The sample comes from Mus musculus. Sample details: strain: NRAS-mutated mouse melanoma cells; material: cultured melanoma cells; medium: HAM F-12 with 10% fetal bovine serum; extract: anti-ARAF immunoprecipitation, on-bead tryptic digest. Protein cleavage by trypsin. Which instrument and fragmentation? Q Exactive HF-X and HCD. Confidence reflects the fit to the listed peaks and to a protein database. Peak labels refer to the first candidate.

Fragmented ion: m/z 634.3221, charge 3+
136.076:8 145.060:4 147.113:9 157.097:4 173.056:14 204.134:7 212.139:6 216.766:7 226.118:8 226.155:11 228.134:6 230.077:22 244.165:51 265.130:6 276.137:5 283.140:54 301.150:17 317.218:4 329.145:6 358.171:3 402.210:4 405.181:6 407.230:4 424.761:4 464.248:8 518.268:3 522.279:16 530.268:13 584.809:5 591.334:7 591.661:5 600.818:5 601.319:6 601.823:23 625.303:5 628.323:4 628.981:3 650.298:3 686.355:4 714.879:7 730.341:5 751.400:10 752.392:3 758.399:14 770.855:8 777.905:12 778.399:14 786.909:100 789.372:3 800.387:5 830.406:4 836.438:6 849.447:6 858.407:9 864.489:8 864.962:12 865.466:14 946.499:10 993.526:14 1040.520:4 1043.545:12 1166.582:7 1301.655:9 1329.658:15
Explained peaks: y1+ +K (147.11); y2+ +P (244.17); y3+ +Y (407.23); y4+ +G (464.25); y8+ (849.45); y9+ +P (946.50); y10+ +P (1043.55); y10++ (522.28); y13++ +TRQ (714.88); y14++ +S (758.40); y15++ +G (786.91); y16++ +V (836.44); y17++ +G (864.96); b2+ +GD (173.06); b3+ +G (230.08); b4+ +V (329.15); b8+ (730.34); b9+ +Q (858.41); y2-H2O+ (226.16); y15-H2O++ (777.91); y15-NH3++ (778.40); b13-H2O++ (625.30); a2+ (145.06); a4+ (301.15); a9+ (830.41); p-H2O+++ (628.32); int(GV) (157.10); int(QP) (226.12); int(GLG) (228.13); int(GSTR) (402.21); immonium Y (136.08); y17++ isotope (865.47)
Best match: GDGVGSTRQPPSQGLGYPK 0.99
Mods: none
Molecular formula: C81H129N25O28
Bonds covered: 13 of 18
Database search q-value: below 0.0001
Stretches of unproven order: G1-D2, T7-R8, S12-L15
Likely co-fragmented peptide: M(+15.99)KEIAEAYLGK, 2+, precursor 634.83. Ions: y2+ (204.13); b2+ (276.14); y3+ (317.22); b3+ (405.18); b4+ (518.27); y7+ (751.40); y9+ (993.53)